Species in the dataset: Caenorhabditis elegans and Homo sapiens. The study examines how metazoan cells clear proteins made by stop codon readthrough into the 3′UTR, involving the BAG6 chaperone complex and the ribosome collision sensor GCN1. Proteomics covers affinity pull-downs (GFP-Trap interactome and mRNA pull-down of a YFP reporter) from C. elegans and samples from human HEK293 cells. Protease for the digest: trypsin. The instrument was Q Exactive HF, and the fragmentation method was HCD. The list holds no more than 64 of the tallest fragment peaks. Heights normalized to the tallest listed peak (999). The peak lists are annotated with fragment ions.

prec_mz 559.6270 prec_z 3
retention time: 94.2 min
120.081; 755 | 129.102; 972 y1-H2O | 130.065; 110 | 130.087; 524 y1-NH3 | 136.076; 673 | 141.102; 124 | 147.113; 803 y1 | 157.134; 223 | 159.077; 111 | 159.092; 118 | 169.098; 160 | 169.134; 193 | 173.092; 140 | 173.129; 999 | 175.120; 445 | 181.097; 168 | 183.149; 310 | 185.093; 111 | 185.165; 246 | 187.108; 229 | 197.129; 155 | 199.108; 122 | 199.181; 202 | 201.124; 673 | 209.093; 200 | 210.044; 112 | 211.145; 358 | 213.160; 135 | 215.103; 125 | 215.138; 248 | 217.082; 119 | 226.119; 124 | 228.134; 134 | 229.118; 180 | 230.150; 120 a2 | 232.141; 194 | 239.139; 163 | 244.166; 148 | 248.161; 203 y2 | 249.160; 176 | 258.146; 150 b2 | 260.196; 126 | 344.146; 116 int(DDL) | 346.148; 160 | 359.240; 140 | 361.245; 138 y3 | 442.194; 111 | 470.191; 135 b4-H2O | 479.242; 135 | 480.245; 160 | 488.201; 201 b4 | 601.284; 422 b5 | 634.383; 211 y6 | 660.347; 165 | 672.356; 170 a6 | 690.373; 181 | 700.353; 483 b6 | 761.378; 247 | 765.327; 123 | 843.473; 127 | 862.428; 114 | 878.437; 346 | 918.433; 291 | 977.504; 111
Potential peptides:
- KEDDLVVDETTALTK	very strong
Theoretical neutral mass: 1675.8516 Da
Error: +4.5 ppm
Bond coverage: 8 of 14
Precursor neutral mass: 1675.859 Da